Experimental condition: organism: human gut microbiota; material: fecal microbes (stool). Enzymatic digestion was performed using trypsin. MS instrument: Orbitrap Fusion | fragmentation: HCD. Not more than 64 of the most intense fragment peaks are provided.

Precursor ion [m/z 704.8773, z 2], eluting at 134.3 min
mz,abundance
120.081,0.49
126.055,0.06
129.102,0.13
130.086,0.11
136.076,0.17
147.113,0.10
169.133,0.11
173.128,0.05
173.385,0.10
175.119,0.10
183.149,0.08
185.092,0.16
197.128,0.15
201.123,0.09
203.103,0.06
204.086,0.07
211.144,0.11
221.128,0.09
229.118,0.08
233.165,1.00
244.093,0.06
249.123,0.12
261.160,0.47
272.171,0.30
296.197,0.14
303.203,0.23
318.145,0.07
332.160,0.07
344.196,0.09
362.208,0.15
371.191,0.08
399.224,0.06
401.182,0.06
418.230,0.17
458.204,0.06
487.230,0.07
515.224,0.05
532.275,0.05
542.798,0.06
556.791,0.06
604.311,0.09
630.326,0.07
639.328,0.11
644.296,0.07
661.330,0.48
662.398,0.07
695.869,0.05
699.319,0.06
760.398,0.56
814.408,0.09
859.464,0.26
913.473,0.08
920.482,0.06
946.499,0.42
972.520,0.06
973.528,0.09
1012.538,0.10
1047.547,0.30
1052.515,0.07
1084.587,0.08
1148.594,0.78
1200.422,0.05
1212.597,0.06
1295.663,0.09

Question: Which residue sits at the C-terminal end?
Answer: Lysine [K].

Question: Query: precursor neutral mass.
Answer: It comes to 1407.740 Da, via (m/z − 1.00728) × 2.

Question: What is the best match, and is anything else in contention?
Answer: IFTTSVVGWDGVK (prob. 0.99)

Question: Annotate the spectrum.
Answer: 120.081: immonium F, 129.102: y1-H2O+, 130.086: y1-NH3+, 147.113: y1+, 185.092: int TT-H2O, 203.103: int TT, 221.128: int FT-CO, 233.165: a2+, 249.123: int FT, 261.160: b2+, 303.203: y3+, 344.196: b3-H2O+, 362.208: b3+, 418.230: y4+, 458.204: int VGWD, 532.275: b5-H2O+, 604.311: y5+, 639.328: y12-H2O++, 661.330: y6+, 695.869: parent-H2O++, 760.398: y7+, 859.464: y8+, 946.499: y9+, 1047.547: y10+, 1148.594: y11+, 1295.663: y12+